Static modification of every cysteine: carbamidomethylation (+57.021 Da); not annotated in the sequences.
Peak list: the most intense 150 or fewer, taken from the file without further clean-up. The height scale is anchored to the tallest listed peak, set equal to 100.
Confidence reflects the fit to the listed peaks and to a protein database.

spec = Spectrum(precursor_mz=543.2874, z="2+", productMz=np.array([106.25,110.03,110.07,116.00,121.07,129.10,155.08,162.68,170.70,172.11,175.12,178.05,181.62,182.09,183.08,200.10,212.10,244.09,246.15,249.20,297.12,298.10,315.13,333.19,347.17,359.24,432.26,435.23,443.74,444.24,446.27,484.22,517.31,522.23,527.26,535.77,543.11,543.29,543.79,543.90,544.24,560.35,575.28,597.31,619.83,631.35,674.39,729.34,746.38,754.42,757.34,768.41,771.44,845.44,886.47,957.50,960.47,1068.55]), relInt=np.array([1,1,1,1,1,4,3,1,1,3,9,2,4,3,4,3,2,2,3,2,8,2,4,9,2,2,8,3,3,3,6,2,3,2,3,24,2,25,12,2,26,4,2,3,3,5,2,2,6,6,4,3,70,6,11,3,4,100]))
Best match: QADPNKVSAR
Confidence in the match: high
Elemental formula: C44H76N16O16
Theoretical neutral mass: 1084.5625 Da
Precursor error: -2.1 ppm
Explained intensity: 42%
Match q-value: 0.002
Protein's organism: Homo sapiens
Cleavage: one end was not made by the enzyme
Order not fixed by the main ion series: none
Assignments: 172.11 a2, 175.12 y1, 182.09 b2-H2O, 183.08 b2-NH3, 200.10 b2, 212.10 int. PN, 246.15 y2, 297.12 b3-H2O, 298.10 b3-NH3, 315.13 b3, 333.19 y3, 432.26 y4, 443.74 y8++, 444.24 y8++ 13C, 543.29 precursor++, 560.35 y5, 674.39 y6, 754.42 y7-NH3, 771.44 y7, 886.47 y8, 957.50 y9

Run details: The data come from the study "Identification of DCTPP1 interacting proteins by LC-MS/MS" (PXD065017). Derived from Homo sapiens. The sample: strain: HTR-8/SVneo; material: cell lysate; treatment: anti-HA immunoprecipitation; extract: anti-HA immunoprecipitate, in-gel tryptic digest. The proteins had been digested by trypsin. MS instrument: Orbitrap Eclipse. Peaks come from MaxQuant's processed lists, in which most multiply charged fragments are given as 1+.